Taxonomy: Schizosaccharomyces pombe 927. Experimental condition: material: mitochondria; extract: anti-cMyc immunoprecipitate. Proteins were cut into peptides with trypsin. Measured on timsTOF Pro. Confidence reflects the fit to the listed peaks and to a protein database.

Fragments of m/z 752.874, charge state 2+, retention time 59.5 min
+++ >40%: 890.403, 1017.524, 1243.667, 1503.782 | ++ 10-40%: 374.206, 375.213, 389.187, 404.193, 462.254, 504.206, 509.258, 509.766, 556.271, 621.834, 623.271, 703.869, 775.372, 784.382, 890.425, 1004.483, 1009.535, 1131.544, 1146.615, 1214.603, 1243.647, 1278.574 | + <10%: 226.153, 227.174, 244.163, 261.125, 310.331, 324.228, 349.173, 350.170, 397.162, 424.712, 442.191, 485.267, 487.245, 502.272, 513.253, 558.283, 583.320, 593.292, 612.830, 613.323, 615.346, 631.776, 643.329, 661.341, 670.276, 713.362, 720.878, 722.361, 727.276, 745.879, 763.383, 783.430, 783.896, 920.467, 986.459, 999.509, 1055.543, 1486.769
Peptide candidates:
1. LIM[+15.9949]QLDNGSLC[+57.0215]PK, 0.99
Mods: oxidation on M3 and carbamidomethylation on C11; Chemical formula: C63H109N17O21S2; Explained intensity: 23%; Cleavages seen: 8 of 12; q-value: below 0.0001; Protein: Putative mannose 6-phosphate receptor-like protein C530.09c (SPBC530.09c, O59745); Location: 137-149
Ion assignments: 244.163 -> y2 | 404.193 -> y3 | 661.341 -> y6 | 775.372 -> y7 | 890.403 -> y8 | 1131.544 -> y10 | 1278.574 -> y11 | 227.174 -> b2 | 374.206 -> b3 | 502.272 -> b4 | 615.346 -> b5 | 226.153 -> y2-H2O | 643.329 -> y6-H2O | 986.459 -> y9-NH3 | 713.362 -> b6-NH3 | 720.878 -> prec-CH4SO^2 | 504.206 -> M[+15.9949]QLD internal